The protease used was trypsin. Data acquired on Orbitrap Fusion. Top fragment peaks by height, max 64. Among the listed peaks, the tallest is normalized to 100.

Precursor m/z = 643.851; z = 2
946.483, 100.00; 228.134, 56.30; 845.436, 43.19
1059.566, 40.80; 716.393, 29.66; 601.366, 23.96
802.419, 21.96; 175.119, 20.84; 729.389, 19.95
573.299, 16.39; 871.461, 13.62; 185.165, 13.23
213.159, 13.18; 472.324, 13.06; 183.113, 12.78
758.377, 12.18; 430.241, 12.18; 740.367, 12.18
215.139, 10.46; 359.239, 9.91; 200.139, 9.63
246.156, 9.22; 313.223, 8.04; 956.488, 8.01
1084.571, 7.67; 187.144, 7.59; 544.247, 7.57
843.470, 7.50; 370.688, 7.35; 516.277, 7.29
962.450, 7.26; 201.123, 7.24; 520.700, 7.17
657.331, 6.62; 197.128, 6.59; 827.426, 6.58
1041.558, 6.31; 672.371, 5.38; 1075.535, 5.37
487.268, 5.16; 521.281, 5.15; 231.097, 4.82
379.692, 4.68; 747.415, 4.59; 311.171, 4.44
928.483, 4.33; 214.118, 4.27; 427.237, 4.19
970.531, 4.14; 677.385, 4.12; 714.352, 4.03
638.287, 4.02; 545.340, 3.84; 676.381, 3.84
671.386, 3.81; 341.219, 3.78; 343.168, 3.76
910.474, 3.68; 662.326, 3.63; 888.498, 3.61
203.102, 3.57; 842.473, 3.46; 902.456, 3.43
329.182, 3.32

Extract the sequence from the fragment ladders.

The 2+ precursor at m/z 643.851 corresponds to a neutral mass of 1285.687 Da.

y series (read from the C-terminus; start 19.018, water plus a proton):
y1 175.119: +156.101 = R
y2 246.156: +71.037 = A
y3 359.239: +113.083 = L/I
y4 472.324: +113.085 = L/I
y5 601.366: +129.042 = E
y6 716.393: +115.027 = D
y7 845.436: +129.043 = E
y8 946.483: +101.047 = T
y9 1059.566: +113.083 = L/I
Going from the last y ion to the whole peptide (MH+): 227.13 = a mass that would fit A + R, or L/I + N, or Q + V

b series (read from the N-terminus; start 1.007, a proton):
b? 228.134: +227.127 = a mass that would fit A + R, or L/I + N, or Q + V
b? 341.219: +113.085 = L/I

Putting the steps together: <gap 227.127>LTEDELLAR. This is not a full sequence. Read L as L or I.

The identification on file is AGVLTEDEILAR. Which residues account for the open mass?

227.127 = AGV (calculated 227.127)
The peptide's calculated mass is 1285.688 Da.

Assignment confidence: high, 99%
Ion assignments:
- 175.12: y1
- 185.17: internal VL-CO
- 187.14: internal LT-CO
- 197.13: internal LT-H2O
- 200.14: a3
- 203.10: internal TE-CO
- 213.16: internal VL
- 215.14: internal LT
- 228.13: b3
- 231.10: internal TE
- 246.16: y2
- 313.22: a4
- 341.22: b4
- 359.24: y3
- 472.32: y4
- 521.28: y9-H2O^2+
- 601.37: y5
- 716.39: y6
- 827.43: y7-H2O
- 845.44: y7
- 946.48: y8
- 1059.57: y9
Probable co-eluting peptide: RADGSGITLVNIGVGPSNAK, 3+, precursor 642.68. Ions: y5 516.28, b6 544.25, y6 573.30, b7 657.33, y7 672.37, y8 729.39, b8 758.38, y9 842.47, b9 871.46, b10 970.53, b11 1084.57